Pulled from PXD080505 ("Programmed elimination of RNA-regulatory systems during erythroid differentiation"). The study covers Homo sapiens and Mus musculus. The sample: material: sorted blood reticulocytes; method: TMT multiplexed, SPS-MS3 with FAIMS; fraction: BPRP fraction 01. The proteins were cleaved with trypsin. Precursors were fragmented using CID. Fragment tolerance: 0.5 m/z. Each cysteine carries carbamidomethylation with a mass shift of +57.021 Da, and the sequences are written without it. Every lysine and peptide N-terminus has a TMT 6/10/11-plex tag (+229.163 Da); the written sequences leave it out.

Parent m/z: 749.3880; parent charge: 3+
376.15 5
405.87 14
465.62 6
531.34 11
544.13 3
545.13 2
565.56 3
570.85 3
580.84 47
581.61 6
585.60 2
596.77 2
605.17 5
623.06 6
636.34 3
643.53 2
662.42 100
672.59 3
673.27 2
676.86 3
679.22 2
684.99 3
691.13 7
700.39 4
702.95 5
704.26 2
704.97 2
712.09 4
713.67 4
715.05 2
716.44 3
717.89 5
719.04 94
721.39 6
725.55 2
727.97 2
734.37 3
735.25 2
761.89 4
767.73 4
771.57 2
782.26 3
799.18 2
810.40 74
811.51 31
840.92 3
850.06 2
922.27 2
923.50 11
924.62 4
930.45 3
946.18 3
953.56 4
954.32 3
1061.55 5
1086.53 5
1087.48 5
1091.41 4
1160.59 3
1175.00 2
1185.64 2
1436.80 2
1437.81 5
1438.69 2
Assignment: ECSQPVMVYIPPQAELR
P(correct): 90%
Close rivals: -
Formula: C96[13C]4H161N24[15N]O29S2; Calculated monoisotopic mass: 2245.1438 Da; Intensity explained: 72%; Cleavages seen: 6 of 16; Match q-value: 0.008; Source protein: Acetyl-CoA carboxylase 1 (Acaca, Q5SWU9); Organism: Mus musculus; Measured neutral mass: 2245.142 Da; Order taken from the database: E1-Q4, P5-V6, P11-R17
What each peak is:
376.15 5 n/a
405.87 14 y7++
465.62 6 n/a
531.34 11 b7++
544.13 3 n/a
545.13 2 n/a
565.56 3 n/a
570.85 3 n/a
580.84 47 b8++
581.61 6 n/a
585.60 2 n/a
596.77 2 n/a
605.17 5 n/a
623.06 6 n/a
636.34 3 n/a
643.53 2 n/a
662.42 100 b9++
672.59 3 n/a
673.27 2 n/a
676.86 3 n/a
679.22 2 n/a
684.99 3 n/a
691.13 7 n/a
700.39 4 n/a
702.95 5 n/a
704.26 2 n/a
704.97 2 n/a
712.09 4 n/a
713.67 4 n/a
715.05 2 n/a
716.44 3 n/a
717.89 5 n/a
719.04 94 b10++
721.39 6 n/a
725.55 2 n/a
727.97 2 n/a
734.37 3 b4
735.25 2 n/a
761.89 4 n/a
767.73 4 n/a
771.57 2 n/a
782.26 3 n/a
799.18 2 n/a
810.40 74 y7
811.51 31 y7 isotope
840.92 3 n/a
850.06 2 n/a
922.27 2 n/a
923.50 11 y8
924.62 4 y8 isotope
930.45 3 b6
946.18 3 n/a
953.56 4 n/a
954.32 3 n/a
1061.55 5 b7
1086.53 5 y9
1087.48 5 n/a
1091.41 4 n/a
1160.59 3 b8
1175.00 2 n/a
1185.64 2 y10
1436.80 2 b10
1437.81 5 n/a
1438.69 2 n/a